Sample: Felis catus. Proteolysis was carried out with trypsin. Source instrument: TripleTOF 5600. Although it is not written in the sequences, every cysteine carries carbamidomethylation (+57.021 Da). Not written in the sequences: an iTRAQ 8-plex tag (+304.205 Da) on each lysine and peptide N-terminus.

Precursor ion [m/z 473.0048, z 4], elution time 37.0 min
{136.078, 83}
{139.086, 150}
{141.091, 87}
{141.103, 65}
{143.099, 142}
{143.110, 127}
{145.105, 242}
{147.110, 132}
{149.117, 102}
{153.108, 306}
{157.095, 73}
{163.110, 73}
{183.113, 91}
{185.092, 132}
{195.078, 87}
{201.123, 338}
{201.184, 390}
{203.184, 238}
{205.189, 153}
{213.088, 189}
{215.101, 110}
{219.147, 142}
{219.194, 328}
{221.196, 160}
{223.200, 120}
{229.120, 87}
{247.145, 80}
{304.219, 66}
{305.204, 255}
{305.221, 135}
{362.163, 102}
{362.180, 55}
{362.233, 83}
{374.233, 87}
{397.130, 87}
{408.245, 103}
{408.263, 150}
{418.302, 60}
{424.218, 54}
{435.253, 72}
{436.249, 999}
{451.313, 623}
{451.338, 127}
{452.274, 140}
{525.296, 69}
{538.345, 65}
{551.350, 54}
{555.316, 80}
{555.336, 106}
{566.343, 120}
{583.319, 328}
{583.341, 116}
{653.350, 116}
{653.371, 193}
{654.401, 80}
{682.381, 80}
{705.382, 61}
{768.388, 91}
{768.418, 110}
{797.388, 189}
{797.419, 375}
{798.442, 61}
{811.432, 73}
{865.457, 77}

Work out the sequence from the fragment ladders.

The precursor m/z of 473.0048 at charge 4+ translates to a neutral mass of 1887.990 Da.

y ladder as read from the C-terminus, with water plus a proton (19.018) as the base:
y1 451.313: +432.295 = K(+304.21)
y2 566.343: +115.030 = D
y3 653.371: +87.028 = S
y5 865.457: +212.086 = possibly D + P (order not shown)
Difference between MH+ and the last y ion: 1023.54 = an unresolved gap

Starting from a proton (1.007), the b series reads from the N-terminus:
b1 436.249: +435.242 = M with the terminal +304.21
b2 583.319: +147.070 = F
b3 682.381: +99.062 = V
b4 797.419: +115.038 = D

Joining the ladders at b 797.419 and y 865.457: 227.13 = possibly A + R, or L/I + N, or Q + V (order not shown)

That gives MFVD[227.13 Da][212.086 Da]SDK; these steps do not settle the rest.

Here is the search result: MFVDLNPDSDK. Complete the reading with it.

Gap 227.13 -> LN (227.127)
Gap 212.086 -> PD (212.080)
Its calculated mass is 1887.986 Da, and the precursor gives 1887.990.

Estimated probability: 99%
Labelled peaks: 408.26 (a1), 436.25 (b1), 451.31 (y1), 555.34 (a2), 566.34 (y2), 583.32 (b2), 653.37 (y3), 654.40 (a3), 682.38 (b3), 768.42 (y4), 797.42 (b4), 865.46 (y5)